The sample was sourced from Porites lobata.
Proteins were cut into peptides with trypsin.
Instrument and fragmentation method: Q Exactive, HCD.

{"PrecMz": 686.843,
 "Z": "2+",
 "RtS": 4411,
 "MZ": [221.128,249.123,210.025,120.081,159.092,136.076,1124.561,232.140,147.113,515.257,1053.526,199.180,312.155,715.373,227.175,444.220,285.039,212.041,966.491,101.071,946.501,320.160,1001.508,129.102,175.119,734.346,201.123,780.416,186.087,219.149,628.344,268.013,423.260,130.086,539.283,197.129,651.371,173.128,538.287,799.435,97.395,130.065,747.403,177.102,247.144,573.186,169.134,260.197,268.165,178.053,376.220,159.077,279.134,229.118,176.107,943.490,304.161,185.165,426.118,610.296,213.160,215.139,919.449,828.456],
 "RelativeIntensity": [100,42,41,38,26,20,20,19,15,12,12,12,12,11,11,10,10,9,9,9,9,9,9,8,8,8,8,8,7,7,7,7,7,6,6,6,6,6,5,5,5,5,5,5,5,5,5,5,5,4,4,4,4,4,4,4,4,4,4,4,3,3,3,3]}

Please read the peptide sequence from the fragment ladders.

Precursor m/z = 686.843, charge = 2+, neutral mass = 1371.671 Da.

In the y series, reading runs from the C-terminus and begins at water plus a proton (19.018):
y1 147.113: +128.095 = K
y2 260.197: +113.084 = L/I
y3 423.260: +163.063 = Y
y4 538.287: +115.027 = D
y5 651.371: +113.084 = L/I
y6 780.416: +129.045 = E
y7 966.491: +186.075 = W
y8 1053.526: +87.035 = S
y9 1124.561: +71.035 = A
Whole peptide (MH+) minus the last y ion: 248.12 = perhaps F + T (order unknown)

b series, N-terminal residue first, counted from a proton (1.007):
b2 249.123: +248.116 = perhaps F + T (order unknown)
b3 320.160: +71.037 = A

Putting the steps together: [gap 248.116]ASWELDYLK. This is not a full sequence. Any L could be I.

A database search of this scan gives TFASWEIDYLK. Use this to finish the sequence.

248.116: TF, 248.116 by calculation
Calculated mass 1371.671 Da; observed 1371.671 Da.

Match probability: 0.99
Peak labels: 120.081 is immonium F | 129.102 is y1-H2O | 130.086 is y1-NH3 | 136.076 is immonium Y | 147.113 is y1 | 159.077 is internal-AS | 159.092 is immonium W | 201.123 is internal-ID-CO | 221.128 is a2 | 229.118 is internal-ID | 249.123 is b2 | 260.197 is y2 | 320.160 is b3 | 423.260 is y3 | 538.287 is y4 | 651.371 is y5 | 780.416 is y6 | 966.491 is y7 | 1053.526 is y8 | 1124.561 is y9
Likely co-fragmented peptide: GQGQGQLTFPVDLSIAPDGR/3 at m/z 686.02, with 175.119 is y1 | 186.087 is b2 | 232.140 is y2 | 444.220 is y4 | 515.257 is y5 | 628.344 is y6 | 715.373 is y7 | 828.456 is y8 | 943.490 is y9